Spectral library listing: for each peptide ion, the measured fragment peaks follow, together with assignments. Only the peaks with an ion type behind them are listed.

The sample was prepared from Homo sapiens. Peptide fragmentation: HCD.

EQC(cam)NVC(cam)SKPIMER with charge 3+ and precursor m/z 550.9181
'102.056': 94 <a1>
'133.044': 279 <Imm-C(cam)>
'175.120': 190 <y1>
'216.135': 113 <int SK>
'240.098': 368 <b2-H2O>
'258.109': 51 <b2>
'275.081': 218 <int C(cam)N>
'304.163': 54 <y2>
'323.174': 139 <y5²⁺>
'374.151': 139 <int C(cam)NV>
'376.166': 58 <int C(cam)SK>
'387.222': 67 <y6²⁺>
'400.130': 88 <b3-H2O>
'435.203': 149 <y3>
'502.242': 64 <y8-NH3²⁺>
'510.753': 417 <y8²⁺>
'548.287': 53 <y4>
'560.287': 204 <y9²⁺>
'608.796': 54 <y10-NH3²⁺>
'613.242': 70 <b5-H2O>
'617.309': 177 <y10²⁺>
'645.340': 999 <y5>
'688.812': 100 <y11-NH3²⁺>
'697.324': 324 <y11²⁺>
'773.437': 63 <y6>
'860.466': 176 <y7>
'1020.498': 216 <y8>
'1119.565': 52 <y9>
Confidence: very strong

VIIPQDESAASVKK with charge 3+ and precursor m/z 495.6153
'102.055': 88 <Imm-E>
'129.102': 677 <y1-H2O>
'130.087': 161 <y1-NH3>
'147.113': 305 <y1>
'185.165': 999 <a2>
'213.160': 699 <b2>
'275.207': 175 <y2>
'341.145': 159 <int PQD>
'461.306': 92 <y4>
'470.187': 73 <int PQDE>
'522.769': 82 <y10-H2O²⁺>
'523.272': 92 <y10-H2O²⁺ iso1>
'532.349': 111 <y5>
'580.302': 812 <y11²⁺>
'603.380': 69 <y6>
'636.845': 119 <y12²⁺>
'690.412': 175 <y7>
'934.484': 329 <y9>
'1045.521': 87 <y10-NH3>
'1062.538': 140 <y10>
'1159.590': 70 <y11>
Confidence: very strong

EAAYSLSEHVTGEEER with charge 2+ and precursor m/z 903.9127
'136.076': 235 <Imm-Y>
'173.092': 70 <a2>
'175.120': 160 <y1>
'183.077': 47 <b2-H2O>
'201.087': 200 <b2>
'254.114': 106 <b3-H2O>
'272.125': 380 <b3>
'304.162': 303 <y2>
'322.141': 64 <int AYS>
'407.192': 106 <a4>
'433.205': 171 <y3>
'435.183': 84 <b4>
'478.724': 51 <y8²⁺>
'504.210': 140 <b5-H2O>
'522.219': 82 <b5>
'562.250': 72 <y4>
'586.763': 102 <y10²⁺>
'617.295': 71 <b6-H2O>
'619.270': 350 <y5>
'635.309': 65 <b6>
'643.305': 137 <y11²⁺>
'686.821': 329 <y12²⁺>
'720.317': 871 <y6>
'768.354': 379 <y13²⁺>
'803.870': 314 <y14²⁺>
'819.385': 479 <y7>
'833.367': 46 <b8-H2O>
'839.389': 88 <y15²⁺>
'894.907': 999 <precursor-H2O²⁺>
'956.445': 787 <y8>
'960.449': 56 <a9>
'970.420': 93 <b9-H2O>
'988.439': 209 <b9>
'1067.481': 50 <y9-H2O>
'1085.488': 380 <y9>
'1087.507': 255 <b10>
'1154.515': 43 <y10-H2O>
'1170.542': 50 <b11-H2O>
'1172.521': 976 <y10>
'1188.560': 102 <b11>
'1285.605': 328 <y11>
'1354.628': 54 <y12-H2O>
'1372.637': 585 <y12>
'1503.660': 80 <b14>
'1535.701': 118 <y13>
Confidence: very strong

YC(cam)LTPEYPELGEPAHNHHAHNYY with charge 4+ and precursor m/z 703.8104
'102.054': 43 <Imm-E>
'136.075': 999 <Imm-Y>
'169.096': 97 <int PA>
'181.097': 82 <int TP-H2O>
'199.107': 188 <int TP>
'227.102': 461 <int PE>
'296.106': 36 <a2>
'324.101': 228 <b2>
'328.150': 49 <int TPE>
'340.187': 64 <int PEL>
'390.165': 149 <int PEY>
'437.183': 120 <b3>
'520.219': 50 <b4-H2O>
'538.231': 294 <b4>
'596.246': 75 <y4>
'629.282': 298 <y16³⁺>
'680.797': 239 <y11²⁺>
'746.310': 50 <b6-H2O>
'759.001': 36 <y19³⁺>
'764.325': 275 <b6>
'773.830': 334 <y13²⁺>
'804.340': 105 <y6>
'821.859': 40 <y14-NH3²⁺>
'822.365': 49 <y14-NH3²⁺ iso1>
'830.371': 271 <y14²⁺>
'885.893': 70 <y15-H2O²⁺>
'886.383': 105 <y15-NH3²⁺>
'894.893': 188 <y15²⁺>
'909.378': 43 <b7-H2O>
'927.389': 146 <b7>
'934.910': 59 <y16-NH3²⁺>
'941.400': 58 <y7>
'943.415': 506 <y16²⁺>
'1360.592': 73 <y11>
'1361.587': 82 <y11 iso1>
Confidence: very strong